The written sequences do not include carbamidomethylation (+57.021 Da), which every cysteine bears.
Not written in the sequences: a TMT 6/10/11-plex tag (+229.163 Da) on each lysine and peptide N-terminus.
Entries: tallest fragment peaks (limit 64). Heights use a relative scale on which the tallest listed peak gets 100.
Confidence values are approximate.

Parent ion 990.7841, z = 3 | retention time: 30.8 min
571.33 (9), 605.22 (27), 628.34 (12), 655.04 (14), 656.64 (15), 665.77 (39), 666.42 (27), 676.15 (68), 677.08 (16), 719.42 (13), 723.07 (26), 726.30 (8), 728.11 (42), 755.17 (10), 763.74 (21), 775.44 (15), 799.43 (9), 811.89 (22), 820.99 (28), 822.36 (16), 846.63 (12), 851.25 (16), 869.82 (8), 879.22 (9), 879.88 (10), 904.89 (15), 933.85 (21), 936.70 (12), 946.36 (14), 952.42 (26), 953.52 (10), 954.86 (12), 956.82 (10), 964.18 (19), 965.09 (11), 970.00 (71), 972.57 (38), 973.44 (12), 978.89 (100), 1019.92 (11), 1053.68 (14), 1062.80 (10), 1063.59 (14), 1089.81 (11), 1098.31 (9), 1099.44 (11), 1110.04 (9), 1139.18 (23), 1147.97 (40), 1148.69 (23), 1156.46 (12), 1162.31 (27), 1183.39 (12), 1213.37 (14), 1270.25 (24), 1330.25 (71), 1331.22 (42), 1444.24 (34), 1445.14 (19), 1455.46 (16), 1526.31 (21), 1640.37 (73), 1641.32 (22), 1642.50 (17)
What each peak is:
y6	676.15
y12	1162.31
y14 +PA	1330.25
y14++	665.77
y15 +N	1444.24
y18++ +GAA	822.36
y20++ +GG	879.22
b15	1213.37
b16 +G	1270.25
b19 +GGA	1455.46
b19++	728.11
b20 +A	1526.31
b20++	763.74
b21 +N	1640.37
b21++	820.99
b23++ +PA	904.89
b27++	1062.80
b28++ +A	1098.31
b29++ +V	1147.97
b30++ +A	1183.39
b17-H2O++	655.04
b27-H2O++	1053.68
y6 13C	677.08
y14 13C	1331.22
y15 13C	1445.14
b21 13C	1641.32
Suggested sequence: AAGAAGGGGGEGGGGGGGAANPAGGDSAVAGDEER, 0.99
Mass error: +0.2 ppm | Backbone bonds with an ion: 11 of 34 | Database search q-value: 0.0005 | From protein: Potassium voltage-gated channel subfamily KQT member 3 (Kcnq3, Q8K3F6) | Organism: Mus musculus | Observed mass: 2969.330 Da | Residues the ladder does not order: A1-G15, G18-A19, P22-A23, G24-S27, G31-R35

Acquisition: Organisms in this study: Homo sapiens and Mus musculus. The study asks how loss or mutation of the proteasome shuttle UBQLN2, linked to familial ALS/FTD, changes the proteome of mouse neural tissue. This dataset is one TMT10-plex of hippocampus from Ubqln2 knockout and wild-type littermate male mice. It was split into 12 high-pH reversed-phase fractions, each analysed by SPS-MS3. Experimental condition: material: hippocampus; tmt channels: Ubqln2 knockout and wild type littermates mixed; method: TMT10-plex SPS-MS3, Orbitrap Fusion; fraction: 4. Cleaved with trypsin. Tandem mass spectra were obtained by CID. Fragment masses are of low resolution, good to about 0.5 m/z.